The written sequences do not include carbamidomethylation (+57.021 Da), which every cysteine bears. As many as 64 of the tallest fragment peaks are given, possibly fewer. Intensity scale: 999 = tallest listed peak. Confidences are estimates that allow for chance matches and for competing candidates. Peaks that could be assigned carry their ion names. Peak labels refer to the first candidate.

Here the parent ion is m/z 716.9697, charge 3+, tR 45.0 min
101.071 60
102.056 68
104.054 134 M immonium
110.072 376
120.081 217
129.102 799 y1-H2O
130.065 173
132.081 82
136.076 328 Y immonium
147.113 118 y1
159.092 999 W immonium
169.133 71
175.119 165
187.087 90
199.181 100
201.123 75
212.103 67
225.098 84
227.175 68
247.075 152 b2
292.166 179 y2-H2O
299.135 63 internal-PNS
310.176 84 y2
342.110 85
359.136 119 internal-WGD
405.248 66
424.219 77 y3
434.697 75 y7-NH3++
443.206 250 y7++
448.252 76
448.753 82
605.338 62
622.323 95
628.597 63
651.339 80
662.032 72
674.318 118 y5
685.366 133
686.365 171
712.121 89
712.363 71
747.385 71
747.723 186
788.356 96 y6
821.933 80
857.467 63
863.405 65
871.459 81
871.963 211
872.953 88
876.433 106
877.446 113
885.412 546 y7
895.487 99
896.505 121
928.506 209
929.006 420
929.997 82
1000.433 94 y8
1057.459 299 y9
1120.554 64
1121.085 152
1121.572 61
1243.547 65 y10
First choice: MDIDDGTSAWGDPNSYNYK (confidence 99%)
Calculated mass: 2147.8742 Da
Error: +6.1 ppm
Matched intensity: 47%
Bonds covered: 10 of 18
Protein match: Trinucleotide repeat-containing gene 6B protein (TNRC6B, Q9UPQ9)
Residues: 887-905
Order taken from the database: M1-D2, I3-A9, S15-Y16

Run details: Source species: Homo sapiens. Conditions of this sample: strain: HEK293T; medium: DMEM with 10% fetal calf serum and 2 mM glutamine; method: Q Exactive, HCD, label-free. The enzyme used for digestion was trypsin. Ions fragmented via HCD.